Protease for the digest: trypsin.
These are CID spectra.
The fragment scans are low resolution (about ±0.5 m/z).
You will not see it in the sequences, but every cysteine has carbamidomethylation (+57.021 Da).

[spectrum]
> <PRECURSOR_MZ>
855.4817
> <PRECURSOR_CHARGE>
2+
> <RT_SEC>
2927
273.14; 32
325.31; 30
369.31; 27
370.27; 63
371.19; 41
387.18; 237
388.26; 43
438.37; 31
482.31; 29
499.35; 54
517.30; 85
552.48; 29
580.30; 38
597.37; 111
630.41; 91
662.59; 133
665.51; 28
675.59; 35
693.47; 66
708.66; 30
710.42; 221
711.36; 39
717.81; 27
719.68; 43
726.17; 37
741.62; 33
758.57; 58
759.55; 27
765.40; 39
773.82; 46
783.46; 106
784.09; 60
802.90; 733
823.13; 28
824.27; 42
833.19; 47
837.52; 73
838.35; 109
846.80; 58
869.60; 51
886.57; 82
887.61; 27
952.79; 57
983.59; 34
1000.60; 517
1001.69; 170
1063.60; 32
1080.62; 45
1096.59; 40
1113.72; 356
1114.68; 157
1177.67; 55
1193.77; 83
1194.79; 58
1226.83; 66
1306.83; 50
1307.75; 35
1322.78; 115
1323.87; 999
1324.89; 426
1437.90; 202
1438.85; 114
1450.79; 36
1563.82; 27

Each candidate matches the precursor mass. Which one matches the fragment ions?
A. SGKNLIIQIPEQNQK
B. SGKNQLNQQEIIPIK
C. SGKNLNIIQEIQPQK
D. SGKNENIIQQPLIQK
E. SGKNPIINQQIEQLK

E.

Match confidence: firm, 99%
Peak labels:
  273.14 b3
  369.31 b4-H2O
  387.18 b4
  499.35 y4-H2O
  517.30 y4
  580.30 b6-NH3
  597.37 b6
  630.41 y5
  662.59 y11++
  693.47 b7-NH3
  710.42 b7
  711.36 b7 13C
  719.68 y12++
  758.57 y6
  759.55 y6 13C
  783.46 y13++
  869.60 y7-NH3
  886.57 y7
  887.61 y7 13C
  983.59 y8-NH3
  1000.60 y8
  1001.69 y8 13C
  1063.60 b10-NH3
  1080.62 b10
  1096.59 y9-NH3
  1113.72 y9
  1114.68 y9 13C
  1193.77 b11
  1194.79 b11 13C
  1226.83 y10
  1306.83 y11-NH3
  1307.75 y11-NH3 13C
  1322.78 b12
  1323.87 y11
  1324.89 y11 13C
  1437.90 y12
  1438.85 y12 13C
  1450.79 b13
  1563.82 b14